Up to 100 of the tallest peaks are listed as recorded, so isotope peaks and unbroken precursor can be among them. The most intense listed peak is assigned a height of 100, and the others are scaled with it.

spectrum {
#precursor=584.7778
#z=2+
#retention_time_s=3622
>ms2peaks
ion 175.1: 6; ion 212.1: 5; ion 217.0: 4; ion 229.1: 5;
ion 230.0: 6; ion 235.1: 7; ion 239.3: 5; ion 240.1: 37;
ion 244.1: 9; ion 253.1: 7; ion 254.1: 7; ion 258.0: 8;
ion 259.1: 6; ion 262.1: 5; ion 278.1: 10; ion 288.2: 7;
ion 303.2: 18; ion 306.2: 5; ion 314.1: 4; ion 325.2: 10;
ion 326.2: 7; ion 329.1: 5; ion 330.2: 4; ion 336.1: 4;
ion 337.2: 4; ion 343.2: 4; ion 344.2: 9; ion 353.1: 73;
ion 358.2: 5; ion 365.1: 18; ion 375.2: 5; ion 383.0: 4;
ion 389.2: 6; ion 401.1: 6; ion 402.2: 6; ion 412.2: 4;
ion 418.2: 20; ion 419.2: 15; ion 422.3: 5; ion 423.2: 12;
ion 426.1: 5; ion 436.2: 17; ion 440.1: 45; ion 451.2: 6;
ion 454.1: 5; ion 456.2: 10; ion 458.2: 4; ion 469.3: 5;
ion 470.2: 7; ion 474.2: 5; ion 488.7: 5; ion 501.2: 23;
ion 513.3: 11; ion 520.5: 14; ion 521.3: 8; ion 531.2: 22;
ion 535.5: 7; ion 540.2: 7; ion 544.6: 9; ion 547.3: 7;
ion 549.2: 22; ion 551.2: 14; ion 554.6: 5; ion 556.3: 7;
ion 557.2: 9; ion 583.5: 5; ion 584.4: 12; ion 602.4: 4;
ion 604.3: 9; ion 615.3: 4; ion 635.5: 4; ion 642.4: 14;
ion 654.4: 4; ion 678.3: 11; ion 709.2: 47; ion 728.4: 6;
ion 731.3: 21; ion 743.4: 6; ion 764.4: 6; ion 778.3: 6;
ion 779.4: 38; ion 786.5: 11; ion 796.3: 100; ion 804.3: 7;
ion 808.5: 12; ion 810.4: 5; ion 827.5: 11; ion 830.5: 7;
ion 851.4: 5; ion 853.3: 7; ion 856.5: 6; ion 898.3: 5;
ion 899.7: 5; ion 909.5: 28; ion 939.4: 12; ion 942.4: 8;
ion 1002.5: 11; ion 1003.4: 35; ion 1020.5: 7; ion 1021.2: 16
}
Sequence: GATC(+57.02)TLEASMK
Match confidence: highly likely, 90%
Precursor error: +12.5 ppm
Matched intensity: 14%
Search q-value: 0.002
Measured neutral mass: 1167.541 Da
Order not fixed by the main ion series: G1-T3, M10-K11
Fragment assignments: b3-H2O (212.1), b3 (230.0), y2 (278.1), y3 (365.1), y4-H2O (418.2), y4 (436.2), b6 (604.3), y6 (678.3), y7 (779.4), b8-H2O (786.5), b8 (804.3), y8 (939.4)

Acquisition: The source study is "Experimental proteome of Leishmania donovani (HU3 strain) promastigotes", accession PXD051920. Organism of origin: Leishmania donovani. Sample conditions: strain: HU3; material: promastigote cells; time: mid-logarithmic growth phase; medium: RPMI with 10% fetal bovine serum and hemin. The digesting enzyme was trypsin. The spectra were recorded on LTQ Orbitrap Velos. Fragments were measured at unit resolution, so match them within 0.5 m/z.